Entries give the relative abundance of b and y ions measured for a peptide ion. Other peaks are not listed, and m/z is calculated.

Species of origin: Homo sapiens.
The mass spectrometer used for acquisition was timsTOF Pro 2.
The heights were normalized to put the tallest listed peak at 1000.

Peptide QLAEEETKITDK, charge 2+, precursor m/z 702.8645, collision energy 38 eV
242.1499 / 588 <b(2)>
262.1397 / 603 <y(2)>
313.1870 / 382 <b(3)>
363.1874 / 1000 <y(3)>
442.2296 / 610 <b(4)>
476.2715 / 566 <y(4)>
571.2722 / 463 <b(5)>
705.4141 / 316 <y(6)>
801.3625 / 397 <b(7)>
834.4567 / 382 <y(7)>
963.4993 / 309 <y(8)>
1092.5419 / 412 <y(9)>
1143.5892 / 302 <b(10)>
1163.5790 / 228 <y(10)>
1258.6161 / 551 <b(11)>
1276.6631 / 390 <y(11)>

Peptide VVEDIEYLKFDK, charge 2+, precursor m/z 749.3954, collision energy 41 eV
328.1867 / 826 <b(3)>
409.2082 / 478 <y(3)>
443.2137 / 1000 <b(4)>
537.3031 / 703 <y(4)>
650.3872 / 558 <y(5)>
685.3403 / 384 <b(6)>
813.4505 / 543 <y(6)>
848.4036 / 319 <b(7)>
942.4931 / 398 <y(7)>
961.4877 / 507 <b(8)>
1055.5771 / 377 <y(8)>
1089.5826 / 65 <b(9)>
1170.6041 / 413 <y(9)>
1299.6467 / 623 <y(10)>
1398.7151 / 710 <y(11)>

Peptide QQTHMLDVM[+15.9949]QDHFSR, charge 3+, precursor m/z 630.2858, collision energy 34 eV
273.6428 / 891 <y(4) 2+>
409.2194 / 312 <y(3)>
495.2310 / 362 <b(4)>
546.2783 / 486 <y(4)>
626.2715 / 427 <b(5)>
632.2930 / 1000 <y(10) 2+>
661.3052 / 261 <y(5)>
739.3556 / 261 <b(6)>
766.3427 / 522 <y(12) 2+>
789.3638 / 797 <y(6)>
814.3532 / 304 <b(13) 2+>
816.8665 / 558 <y(13) 2+>
854.3825 / 486 <b(7)>
936.3992 / 471 <y(7)>
1035.4677 / 761 <y(8)>

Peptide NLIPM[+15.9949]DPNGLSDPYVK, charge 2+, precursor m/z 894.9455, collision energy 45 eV
228.1343 / 1000 <b(2)>
341.2183 / 717 <b(3)>
506.2973 / 667 <y(4)>
621.3243 / 768 <y(5)>
708.3563 / 858 <y(6)>
878.4618 / 980 <y(8)>
992.5048 / 424 <y(9)>
1081.5347 / 404 <b(10)>
1089.5575 / 646 <y(10)>
1204.5845 / 232 <y(11)>
1351.6199 / 515 <y(12)>
1448.6726 / 556 <y(13)>